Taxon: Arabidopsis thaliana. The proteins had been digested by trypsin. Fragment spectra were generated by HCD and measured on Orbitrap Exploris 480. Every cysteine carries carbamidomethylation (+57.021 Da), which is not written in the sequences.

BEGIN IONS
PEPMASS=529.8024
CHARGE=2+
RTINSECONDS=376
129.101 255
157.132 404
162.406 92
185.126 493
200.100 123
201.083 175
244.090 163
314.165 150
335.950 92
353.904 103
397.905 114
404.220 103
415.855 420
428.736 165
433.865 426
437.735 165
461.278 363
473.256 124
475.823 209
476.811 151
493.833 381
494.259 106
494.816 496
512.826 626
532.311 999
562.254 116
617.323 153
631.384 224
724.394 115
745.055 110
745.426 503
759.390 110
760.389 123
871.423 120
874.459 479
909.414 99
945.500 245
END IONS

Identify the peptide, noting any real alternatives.
LAENVAGTRK
Est. probability: 99%

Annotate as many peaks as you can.
129.101  y(1)-H2O
157.132  a(2)
185.126  b(2)
201.083  internal-AE
244.090  internal-EN
314.165  b(3)
428.736  y(8)-H2O 2+
437.735  y(8) 2+
461.278  y(4)
473.256  y(9) 2+
532.311  y(5)
631.384  y(6)
745.426  y(7)
874.459  y(8)
945.500  y(9)

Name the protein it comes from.
26S proteasome non-ATPase regulatory subunit 12 homolog A (RPN5A, Q9FIB6), residues 23 to 32 (not unique: other genes encoding it, 6).

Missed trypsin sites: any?
1, namely after R9.

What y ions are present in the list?
y4, y5, y6, y7, y8 and y9.